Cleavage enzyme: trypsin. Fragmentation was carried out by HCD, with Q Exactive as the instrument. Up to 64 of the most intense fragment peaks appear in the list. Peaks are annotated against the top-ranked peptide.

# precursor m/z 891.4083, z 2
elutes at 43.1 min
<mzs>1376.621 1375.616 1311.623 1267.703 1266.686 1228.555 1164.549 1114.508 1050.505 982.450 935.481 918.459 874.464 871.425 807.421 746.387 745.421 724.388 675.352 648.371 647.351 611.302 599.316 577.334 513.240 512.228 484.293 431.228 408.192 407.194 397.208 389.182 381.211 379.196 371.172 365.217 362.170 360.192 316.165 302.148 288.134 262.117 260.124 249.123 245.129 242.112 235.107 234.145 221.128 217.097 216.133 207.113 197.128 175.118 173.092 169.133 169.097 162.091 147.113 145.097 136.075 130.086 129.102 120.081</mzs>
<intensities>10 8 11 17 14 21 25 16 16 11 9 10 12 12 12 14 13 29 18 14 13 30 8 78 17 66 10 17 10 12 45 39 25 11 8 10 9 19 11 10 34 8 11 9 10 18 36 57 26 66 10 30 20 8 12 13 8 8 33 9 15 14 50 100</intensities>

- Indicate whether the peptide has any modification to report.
  Yes, report oxidation on M9.

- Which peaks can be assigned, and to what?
  120.08 is immonium F, 217.10 is b2-H2O+, 234.15 is y2+, 129.10 is y1-H2O+, 397.21 is y3+, 389.18 is b4-H2O+, 235.11 is b2+, 288.13 is b3-H2O+, 147.11 is y1+, 611.30 is y5+, 207.11 is a2+, 724.39 is y6+, 221.13 is int. TF-CO, 1164.55 is y10-CH4SO+, 1228.56 is y10+, 360.19 is int. M[Oxidation]LV, 242.11 is int. SAT-H2O, 1114.51 is y9+, 1050.51 is y9-CH4SO+, 136.08 is immonium Y, 130.09 is y1-NH3+, 407.19 is b4+, 871.43 is y7+, 173.09 is int. AT, 807.42 is y7-CH4SO+, 379.20 is y3-H2O+, 1311.62 is y11-CH4SO+, 260.12 is int. SAT, 982.45 is y8-NH3+, 1376.62 is y11+ iso1, 216.13 is y2-H2O+, 249.12 is int. TF, 145.10 is int. AT-CO, 935.48 is y8-CH4SO+, 1375.62 is y11+, 262.12 is int. FN

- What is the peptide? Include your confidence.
  1) FSATFNDQM[Oxidation]LVDYSK	99%

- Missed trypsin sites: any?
  No missed sites.

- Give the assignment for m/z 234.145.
  The ion observed at m/z 234.145 is y2+. It represents the last 2 residues (SK), charge 1+.